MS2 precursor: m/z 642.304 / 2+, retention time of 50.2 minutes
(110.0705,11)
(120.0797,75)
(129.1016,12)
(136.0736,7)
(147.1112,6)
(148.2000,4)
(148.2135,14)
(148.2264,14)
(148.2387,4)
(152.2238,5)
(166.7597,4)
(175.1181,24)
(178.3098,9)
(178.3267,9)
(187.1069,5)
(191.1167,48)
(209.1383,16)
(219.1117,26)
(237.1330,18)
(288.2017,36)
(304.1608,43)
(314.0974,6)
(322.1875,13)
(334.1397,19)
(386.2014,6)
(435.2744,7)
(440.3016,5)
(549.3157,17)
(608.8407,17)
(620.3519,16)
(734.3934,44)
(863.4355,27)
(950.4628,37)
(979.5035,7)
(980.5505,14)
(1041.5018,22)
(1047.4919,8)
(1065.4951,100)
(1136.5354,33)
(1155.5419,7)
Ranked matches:
- FAN[+0.9840]SENANLFR	confident, 99%
Mods: deamidation on N3
Calculated monoisotopic mass: 1282.5942 Da
Explained intensity: 62%
Bond coverage: 10 of 10
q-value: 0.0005
Order not shown by the fragments: none
Annotation: 175.1181 y1 | 322.1875 y2 | 435.2744 y3 | 549.3157 y4 | 620.3519 y5 | 734.3934 y6 | 863.4355 y7 | 950.4628 y8 | 1065.4951 y9 | 1136.5354 y10 | 219.1117 b2 | 334.1397 b3 | 1047.4919 y9-H2O | 191.1167 a2 | 120.0797 immonium F

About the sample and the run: Species in the dataset: Yarrowia lipolytica and Rhodotorula toruloides. Sample conditions: strain: IFO0880; material: cells; method: label-free data-dependent acquisition, Orbitrap Fusion Lumos. Peptides were produced with trypsin as the protease. Which fragmentation method? HCD.